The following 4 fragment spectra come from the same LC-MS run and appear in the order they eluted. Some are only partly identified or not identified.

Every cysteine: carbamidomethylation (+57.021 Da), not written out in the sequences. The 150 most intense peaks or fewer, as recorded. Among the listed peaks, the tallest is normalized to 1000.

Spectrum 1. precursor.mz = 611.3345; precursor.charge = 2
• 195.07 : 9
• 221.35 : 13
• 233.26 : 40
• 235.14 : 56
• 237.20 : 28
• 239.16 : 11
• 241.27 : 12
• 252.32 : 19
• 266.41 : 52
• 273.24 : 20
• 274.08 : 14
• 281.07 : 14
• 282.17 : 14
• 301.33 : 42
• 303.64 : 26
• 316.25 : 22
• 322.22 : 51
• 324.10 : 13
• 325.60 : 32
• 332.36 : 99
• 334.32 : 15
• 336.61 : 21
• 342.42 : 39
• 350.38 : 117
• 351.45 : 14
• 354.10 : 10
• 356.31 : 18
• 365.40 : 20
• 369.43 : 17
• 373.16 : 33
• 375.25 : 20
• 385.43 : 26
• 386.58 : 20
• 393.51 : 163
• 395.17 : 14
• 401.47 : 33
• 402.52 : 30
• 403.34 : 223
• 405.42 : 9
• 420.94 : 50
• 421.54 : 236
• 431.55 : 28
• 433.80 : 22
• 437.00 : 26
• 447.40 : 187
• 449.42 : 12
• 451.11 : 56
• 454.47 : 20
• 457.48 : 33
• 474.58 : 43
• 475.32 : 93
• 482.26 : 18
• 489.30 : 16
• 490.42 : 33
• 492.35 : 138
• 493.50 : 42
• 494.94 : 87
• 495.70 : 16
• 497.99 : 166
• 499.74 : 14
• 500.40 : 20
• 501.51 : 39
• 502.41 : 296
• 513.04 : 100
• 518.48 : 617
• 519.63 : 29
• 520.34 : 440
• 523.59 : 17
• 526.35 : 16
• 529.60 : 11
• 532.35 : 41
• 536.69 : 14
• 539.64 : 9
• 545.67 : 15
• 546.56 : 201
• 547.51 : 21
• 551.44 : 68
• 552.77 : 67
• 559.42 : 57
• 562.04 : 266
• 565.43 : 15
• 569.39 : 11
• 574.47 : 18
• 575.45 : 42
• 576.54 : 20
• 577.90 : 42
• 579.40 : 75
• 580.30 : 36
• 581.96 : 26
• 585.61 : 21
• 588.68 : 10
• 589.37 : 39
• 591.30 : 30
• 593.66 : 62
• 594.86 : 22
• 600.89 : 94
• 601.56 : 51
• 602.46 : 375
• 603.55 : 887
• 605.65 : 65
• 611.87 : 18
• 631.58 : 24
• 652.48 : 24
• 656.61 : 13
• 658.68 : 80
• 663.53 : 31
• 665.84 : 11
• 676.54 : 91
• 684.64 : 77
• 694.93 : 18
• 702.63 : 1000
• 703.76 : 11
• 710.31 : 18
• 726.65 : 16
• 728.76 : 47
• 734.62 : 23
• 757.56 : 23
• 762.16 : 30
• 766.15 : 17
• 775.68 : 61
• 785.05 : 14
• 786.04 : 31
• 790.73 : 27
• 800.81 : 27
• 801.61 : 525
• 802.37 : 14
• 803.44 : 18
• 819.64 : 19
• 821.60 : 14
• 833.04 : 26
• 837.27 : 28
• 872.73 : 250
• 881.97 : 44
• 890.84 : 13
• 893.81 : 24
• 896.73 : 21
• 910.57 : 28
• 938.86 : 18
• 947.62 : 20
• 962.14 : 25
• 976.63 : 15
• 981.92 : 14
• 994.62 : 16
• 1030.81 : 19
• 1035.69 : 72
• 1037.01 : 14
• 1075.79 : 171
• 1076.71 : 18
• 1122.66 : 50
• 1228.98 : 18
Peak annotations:
y2-18 266.41
b3-18 332.36
b3 350.38
b3 13C 351.45
a4 393.51
b4-18 403.34
b4 421.54
y3 447.40
b5-18 502.41
y9^2 518.48
b5 520.34
y4 546.56
y4 13C 547.51
y10^2 562.04
b6-18 601.56
precursor-18^2 602.46
y5 603.55
b7-18 658.68
b7 676.54
y6-18 684.64
y6 702.63
y6 13C 703.76
b8-18 757.56
b8 775.68
y7 801.61
y8 872.73
y9 1035.69
b10 1075.79
b10 13C 1076.71
ID: VSYAVVGVYHK, probability 99%
Theoretical neutral mass: 1220.6554 Da; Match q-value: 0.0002; Precursor neutral mass: 1220.654 Da

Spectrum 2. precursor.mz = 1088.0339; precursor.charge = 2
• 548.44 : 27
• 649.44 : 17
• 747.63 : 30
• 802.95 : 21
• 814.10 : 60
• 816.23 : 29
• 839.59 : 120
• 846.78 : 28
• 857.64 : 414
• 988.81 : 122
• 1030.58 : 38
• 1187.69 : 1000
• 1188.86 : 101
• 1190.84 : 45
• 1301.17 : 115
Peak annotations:
y7 747.63
y8 846.78
b8-18 857.64
b9 988.81
y11 1187.69
y11 13C 1188.86
y12 1301.17
ID: EPGANDQYLPPFVIVDESGK, probability 60%
Precursor neutral mass: 2174.053 Da

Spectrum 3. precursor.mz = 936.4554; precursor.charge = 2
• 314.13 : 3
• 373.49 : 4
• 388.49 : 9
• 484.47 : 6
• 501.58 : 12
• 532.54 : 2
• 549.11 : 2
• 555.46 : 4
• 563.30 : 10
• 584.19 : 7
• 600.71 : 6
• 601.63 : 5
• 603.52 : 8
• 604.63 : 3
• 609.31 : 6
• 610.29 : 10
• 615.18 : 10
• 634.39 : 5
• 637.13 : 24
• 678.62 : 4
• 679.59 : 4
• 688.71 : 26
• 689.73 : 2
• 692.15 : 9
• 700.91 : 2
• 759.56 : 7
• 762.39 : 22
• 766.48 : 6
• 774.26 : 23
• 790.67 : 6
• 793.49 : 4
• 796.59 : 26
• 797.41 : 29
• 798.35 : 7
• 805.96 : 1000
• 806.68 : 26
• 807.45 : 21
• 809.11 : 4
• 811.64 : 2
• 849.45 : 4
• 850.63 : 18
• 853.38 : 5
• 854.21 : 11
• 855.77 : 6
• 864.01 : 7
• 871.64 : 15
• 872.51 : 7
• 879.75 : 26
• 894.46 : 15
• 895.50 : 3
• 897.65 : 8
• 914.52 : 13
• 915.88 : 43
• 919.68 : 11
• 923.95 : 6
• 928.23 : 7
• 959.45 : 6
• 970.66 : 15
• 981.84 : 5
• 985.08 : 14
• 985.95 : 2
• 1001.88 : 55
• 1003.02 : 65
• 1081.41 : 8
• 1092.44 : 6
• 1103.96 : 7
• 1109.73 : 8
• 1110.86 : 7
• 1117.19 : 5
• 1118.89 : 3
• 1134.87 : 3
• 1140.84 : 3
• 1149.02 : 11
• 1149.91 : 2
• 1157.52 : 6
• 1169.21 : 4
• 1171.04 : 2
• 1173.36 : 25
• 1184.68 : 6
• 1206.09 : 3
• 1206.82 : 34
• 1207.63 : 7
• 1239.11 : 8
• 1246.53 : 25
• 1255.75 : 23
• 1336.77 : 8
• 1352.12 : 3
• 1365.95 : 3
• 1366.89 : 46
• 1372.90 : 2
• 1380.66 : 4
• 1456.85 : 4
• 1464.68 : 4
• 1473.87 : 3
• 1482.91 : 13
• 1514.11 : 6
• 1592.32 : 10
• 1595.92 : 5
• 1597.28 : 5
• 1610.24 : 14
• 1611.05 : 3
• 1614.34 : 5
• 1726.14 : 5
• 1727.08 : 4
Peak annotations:
y14-18^2 796.59
y9 1001.88
b11-17 1255.75
ID: DFPM(ox)CGFSNTVVQILK, probability 90%
Theoretical neutral mass: 1870.8957 Da; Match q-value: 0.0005; Precursor neutral mass: 1870.896 Da

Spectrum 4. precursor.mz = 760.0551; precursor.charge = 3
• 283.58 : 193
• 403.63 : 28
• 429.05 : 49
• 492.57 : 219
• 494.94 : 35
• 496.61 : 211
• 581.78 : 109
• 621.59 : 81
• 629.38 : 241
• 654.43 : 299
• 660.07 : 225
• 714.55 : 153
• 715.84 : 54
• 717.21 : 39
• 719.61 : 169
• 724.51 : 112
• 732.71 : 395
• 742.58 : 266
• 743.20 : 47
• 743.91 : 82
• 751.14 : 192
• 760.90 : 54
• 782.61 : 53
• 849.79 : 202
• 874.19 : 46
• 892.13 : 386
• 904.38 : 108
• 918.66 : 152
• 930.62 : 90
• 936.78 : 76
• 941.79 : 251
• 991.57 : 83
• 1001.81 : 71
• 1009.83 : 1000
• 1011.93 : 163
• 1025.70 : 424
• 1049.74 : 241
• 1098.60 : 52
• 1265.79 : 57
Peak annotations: no assignments
ID: unidentified
Precursor neutral mass: 2277.143 Da

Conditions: Sample organism: Arabidopsis thaliana. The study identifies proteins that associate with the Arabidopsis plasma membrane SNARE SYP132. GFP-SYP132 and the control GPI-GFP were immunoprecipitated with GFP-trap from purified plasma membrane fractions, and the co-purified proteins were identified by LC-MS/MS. The sample was digested using trypsin. Run on LTQ Orbitrap Elite, fragmented with CID. Fragment tolerance: 0.5 m/z.